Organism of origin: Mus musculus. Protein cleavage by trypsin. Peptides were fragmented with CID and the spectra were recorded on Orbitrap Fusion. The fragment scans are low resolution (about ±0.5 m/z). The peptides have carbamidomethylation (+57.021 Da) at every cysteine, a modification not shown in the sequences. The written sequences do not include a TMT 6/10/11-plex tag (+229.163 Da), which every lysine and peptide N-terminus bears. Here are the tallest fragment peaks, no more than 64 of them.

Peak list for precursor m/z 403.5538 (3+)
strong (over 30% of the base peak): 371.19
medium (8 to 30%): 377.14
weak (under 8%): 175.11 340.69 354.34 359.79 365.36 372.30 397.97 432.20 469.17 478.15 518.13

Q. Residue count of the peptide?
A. It has 7 residues.

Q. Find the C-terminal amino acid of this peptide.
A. The residue is arginine (R).

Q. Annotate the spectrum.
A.
  518.13 b6^2
  371.19 precursor-H3PO4^3

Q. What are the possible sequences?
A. RDRS[Phospho]LPR [95%]

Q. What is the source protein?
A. Ventricular zone-expressed PH domain-containing protein 1 (Veph1, A1A535), residues 780 to 786.

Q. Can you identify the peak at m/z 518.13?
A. For m/z 518.13, the assignment is b6^2: the first 6 residues (RDRSLP), charge 2+.

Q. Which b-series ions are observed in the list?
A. b6.

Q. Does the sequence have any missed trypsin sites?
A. Missed cleavage count: 2; located after R1 and R3.